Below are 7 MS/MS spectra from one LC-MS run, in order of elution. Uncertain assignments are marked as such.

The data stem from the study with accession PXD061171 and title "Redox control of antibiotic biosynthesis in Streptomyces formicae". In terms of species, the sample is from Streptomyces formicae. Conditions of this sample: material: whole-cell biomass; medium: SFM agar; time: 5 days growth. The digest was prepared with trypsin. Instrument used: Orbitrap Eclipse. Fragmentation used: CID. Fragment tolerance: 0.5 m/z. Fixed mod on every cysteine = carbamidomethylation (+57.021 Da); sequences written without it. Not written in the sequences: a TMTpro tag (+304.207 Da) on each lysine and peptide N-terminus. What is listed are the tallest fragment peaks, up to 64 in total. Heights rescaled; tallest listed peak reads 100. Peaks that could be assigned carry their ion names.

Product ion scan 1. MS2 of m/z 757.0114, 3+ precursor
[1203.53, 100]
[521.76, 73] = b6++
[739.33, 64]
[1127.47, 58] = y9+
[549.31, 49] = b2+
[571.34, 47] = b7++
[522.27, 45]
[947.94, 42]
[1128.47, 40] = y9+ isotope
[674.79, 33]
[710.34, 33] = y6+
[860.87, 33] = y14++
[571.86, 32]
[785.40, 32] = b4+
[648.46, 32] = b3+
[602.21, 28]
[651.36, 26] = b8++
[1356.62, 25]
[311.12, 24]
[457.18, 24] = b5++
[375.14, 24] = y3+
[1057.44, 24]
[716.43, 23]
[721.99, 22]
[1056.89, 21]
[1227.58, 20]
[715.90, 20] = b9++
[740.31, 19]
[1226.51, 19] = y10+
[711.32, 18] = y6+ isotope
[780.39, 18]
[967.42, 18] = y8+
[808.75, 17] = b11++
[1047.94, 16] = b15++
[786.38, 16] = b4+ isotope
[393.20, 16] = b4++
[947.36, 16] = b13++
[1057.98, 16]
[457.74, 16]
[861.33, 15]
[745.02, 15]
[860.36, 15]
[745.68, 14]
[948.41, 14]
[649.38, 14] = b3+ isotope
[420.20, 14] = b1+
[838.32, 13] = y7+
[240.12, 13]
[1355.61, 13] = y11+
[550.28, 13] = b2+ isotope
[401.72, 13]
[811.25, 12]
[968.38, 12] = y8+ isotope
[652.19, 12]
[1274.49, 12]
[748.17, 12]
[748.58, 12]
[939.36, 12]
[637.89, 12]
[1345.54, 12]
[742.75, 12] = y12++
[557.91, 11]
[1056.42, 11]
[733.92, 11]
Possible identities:
* DEVHQEVCEQGYDAER picked at isotope +1 95%
Modified residues: only the fixed ones; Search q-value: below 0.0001; Protein's organism: Streptomyces formicae

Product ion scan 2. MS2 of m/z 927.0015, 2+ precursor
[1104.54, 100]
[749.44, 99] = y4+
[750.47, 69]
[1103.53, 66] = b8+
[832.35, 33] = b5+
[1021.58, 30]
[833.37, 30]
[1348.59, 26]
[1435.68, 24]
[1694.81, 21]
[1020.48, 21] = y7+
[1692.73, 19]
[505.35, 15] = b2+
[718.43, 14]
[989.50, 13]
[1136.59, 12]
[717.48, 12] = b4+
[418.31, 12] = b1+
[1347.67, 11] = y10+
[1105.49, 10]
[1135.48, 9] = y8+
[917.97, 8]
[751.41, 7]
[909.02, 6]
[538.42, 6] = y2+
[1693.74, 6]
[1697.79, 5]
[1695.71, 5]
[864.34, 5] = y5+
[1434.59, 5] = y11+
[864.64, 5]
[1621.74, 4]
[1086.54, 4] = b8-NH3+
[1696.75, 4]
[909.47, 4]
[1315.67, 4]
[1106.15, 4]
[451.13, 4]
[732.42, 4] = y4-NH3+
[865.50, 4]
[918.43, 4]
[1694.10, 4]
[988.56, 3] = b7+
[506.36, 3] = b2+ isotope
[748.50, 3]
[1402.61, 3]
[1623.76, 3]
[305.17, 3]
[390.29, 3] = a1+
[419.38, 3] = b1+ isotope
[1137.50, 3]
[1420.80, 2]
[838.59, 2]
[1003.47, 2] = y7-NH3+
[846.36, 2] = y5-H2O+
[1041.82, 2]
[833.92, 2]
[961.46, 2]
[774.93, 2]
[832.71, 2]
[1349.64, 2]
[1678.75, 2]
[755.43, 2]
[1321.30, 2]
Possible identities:
* LSPDDGVDPNSK picked at isotope +1 90%
* LSPDDGVDPN(deam)SK 5%
Deamidation and a 13C precursor both add about 1 Da.
Modified residues: only the fixed ones; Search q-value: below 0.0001; Protein's organism: Streptomyces formicae

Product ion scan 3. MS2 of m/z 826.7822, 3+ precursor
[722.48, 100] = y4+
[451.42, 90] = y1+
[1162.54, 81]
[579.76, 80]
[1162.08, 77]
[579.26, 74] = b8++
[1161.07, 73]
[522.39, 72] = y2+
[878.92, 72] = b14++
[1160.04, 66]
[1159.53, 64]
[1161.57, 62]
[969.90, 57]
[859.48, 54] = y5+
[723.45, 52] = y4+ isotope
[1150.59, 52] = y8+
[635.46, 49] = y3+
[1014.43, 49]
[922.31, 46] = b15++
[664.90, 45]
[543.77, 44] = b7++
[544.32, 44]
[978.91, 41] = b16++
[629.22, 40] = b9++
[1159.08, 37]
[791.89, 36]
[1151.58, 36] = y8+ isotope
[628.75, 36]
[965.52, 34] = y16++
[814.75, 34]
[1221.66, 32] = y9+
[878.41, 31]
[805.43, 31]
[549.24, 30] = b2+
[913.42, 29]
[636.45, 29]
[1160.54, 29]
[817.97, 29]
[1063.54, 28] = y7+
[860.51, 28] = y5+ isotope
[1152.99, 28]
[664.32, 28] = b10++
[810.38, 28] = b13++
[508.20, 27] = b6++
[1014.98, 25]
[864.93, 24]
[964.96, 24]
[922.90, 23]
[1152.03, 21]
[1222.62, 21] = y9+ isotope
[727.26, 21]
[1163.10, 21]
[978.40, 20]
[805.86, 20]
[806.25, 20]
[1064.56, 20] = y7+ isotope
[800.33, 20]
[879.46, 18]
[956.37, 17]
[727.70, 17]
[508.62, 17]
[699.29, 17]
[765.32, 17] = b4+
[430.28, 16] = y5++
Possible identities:
* EDSEHLAAVASGFHSLAK picked at isotope +1 99%
Modified residues: only the fixed ones; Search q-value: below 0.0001; Protein's organism: Streptomyces formicae

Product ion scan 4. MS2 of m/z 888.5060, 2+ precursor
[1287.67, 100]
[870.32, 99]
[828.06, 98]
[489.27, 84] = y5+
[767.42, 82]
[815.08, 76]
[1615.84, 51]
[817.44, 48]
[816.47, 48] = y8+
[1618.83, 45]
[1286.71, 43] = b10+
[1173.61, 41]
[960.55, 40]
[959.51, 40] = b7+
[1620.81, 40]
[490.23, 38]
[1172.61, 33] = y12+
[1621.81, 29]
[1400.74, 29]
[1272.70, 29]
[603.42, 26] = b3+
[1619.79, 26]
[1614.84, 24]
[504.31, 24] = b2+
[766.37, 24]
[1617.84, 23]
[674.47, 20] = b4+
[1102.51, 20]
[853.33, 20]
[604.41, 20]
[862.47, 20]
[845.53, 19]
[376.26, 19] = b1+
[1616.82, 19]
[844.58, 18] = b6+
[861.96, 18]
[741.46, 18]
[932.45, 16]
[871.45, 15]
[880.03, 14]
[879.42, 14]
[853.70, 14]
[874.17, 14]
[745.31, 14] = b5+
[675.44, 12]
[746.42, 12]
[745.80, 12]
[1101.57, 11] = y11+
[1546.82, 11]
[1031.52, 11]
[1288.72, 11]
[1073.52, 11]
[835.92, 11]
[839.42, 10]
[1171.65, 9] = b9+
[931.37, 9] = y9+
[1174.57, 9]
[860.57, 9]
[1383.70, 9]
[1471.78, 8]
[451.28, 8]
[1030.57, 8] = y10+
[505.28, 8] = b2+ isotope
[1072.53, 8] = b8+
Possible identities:
* AQVAAVDLVDGLGSR picked at isotope +1 99%
Modified residues: only the fixed ones; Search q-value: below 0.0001; Protein's organism: Streptomyces formicae

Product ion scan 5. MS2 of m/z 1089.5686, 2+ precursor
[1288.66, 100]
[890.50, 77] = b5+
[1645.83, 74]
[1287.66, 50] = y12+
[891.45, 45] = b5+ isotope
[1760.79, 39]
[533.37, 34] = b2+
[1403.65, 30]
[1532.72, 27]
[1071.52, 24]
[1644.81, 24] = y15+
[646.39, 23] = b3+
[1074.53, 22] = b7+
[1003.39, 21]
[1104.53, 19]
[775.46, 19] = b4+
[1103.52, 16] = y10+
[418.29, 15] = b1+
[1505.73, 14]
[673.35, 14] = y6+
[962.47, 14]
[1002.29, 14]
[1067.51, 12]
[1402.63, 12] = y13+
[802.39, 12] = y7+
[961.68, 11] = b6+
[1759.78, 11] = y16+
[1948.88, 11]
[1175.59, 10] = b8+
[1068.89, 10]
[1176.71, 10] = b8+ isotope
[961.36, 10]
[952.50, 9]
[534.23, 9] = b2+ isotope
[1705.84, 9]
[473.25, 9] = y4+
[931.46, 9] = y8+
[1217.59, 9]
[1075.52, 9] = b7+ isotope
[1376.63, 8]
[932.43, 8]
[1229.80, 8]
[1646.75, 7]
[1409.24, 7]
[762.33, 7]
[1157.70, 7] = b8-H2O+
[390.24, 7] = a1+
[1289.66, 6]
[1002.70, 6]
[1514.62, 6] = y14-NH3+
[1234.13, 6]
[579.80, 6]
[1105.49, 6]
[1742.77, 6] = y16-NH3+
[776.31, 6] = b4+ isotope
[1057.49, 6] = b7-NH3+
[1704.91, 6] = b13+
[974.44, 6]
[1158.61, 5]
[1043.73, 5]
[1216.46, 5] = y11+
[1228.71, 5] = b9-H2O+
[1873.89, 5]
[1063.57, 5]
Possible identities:
* IDIEDALTAEEAEQAVR picked at isotope +1 99%
Modified residues: only the fixed ones; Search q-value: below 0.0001; Protein's organism: Streptomyces formicae

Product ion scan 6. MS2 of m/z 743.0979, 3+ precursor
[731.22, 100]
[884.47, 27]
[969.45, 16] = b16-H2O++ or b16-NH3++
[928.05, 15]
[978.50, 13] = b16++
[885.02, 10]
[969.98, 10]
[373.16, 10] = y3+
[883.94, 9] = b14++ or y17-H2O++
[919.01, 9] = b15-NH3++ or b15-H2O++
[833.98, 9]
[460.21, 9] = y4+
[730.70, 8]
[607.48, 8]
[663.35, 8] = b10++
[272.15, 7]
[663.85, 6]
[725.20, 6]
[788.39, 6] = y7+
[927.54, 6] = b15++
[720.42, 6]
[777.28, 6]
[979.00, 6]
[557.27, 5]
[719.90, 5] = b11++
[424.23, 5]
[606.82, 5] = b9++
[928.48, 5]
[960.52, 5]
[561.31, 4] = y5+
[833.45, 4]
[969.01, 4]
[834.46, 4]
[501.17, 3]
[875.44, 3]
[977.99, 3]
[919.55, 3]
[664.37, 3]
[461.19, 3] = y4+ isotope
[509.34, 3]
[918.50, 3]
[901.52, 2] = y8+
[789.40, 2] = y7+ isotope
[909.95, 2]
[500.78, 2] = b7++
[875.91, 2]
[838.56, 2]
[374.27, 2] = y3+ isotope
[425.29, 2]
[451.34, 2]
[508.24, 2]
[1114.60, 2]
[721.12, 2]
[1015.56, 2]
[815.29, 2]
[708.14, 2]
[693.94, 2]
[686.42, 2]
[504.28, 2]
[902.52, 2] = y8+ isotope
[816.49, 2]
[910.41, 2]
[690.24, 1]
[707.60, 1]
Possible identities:
* HTEGSALLVLLNLTSTPR picked at isotope +1 50%
* HTEGSALLVLLN(deam)LTSTPR 45%
Deamidation and a 13C precursor both add about 1 Da.
Protein's organism: Streptomyces formicae

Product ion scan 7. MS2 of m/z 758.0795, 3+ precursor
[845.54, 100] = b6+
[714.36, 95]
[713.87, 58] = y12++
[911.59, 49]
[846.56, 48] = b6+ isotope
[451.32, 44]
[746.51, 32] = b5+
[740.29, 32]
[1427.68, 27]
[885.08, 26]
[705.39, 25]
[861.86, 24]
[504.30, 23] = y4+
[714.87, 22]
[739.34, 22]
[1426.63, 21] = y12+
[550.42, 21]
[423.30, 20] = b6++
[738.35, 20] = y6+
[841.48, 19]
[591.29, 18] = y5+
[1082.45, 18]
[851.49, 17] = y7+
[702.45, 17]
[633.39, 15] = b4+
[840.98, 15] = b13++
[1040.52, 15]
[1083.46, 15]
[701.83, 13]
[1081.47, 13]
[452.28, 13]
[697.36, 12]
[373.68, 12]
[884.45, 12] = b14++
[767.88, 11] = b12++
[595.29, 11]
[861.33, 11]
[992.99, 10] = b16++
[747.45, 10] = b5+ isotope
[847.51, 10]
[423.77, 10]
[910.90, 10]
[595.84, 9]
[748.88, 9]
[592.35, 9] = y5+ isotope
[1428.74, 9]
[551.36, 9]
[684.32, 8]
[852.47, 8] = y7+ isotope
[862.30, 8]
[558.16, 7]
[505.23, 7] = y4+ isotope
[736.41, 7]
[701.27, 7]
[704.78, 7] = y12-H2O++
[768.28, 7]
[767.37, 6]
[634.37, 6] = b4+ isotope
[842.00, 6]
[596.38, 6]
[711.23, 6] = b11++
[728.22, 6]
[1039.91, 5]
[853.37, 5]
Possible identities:
* SAIGLVPEDSFLFSDTIR picked at isotope +1 90%
Modified residues: only the fixed ones; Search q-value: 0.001; Protein's organism: Streptomyces formicae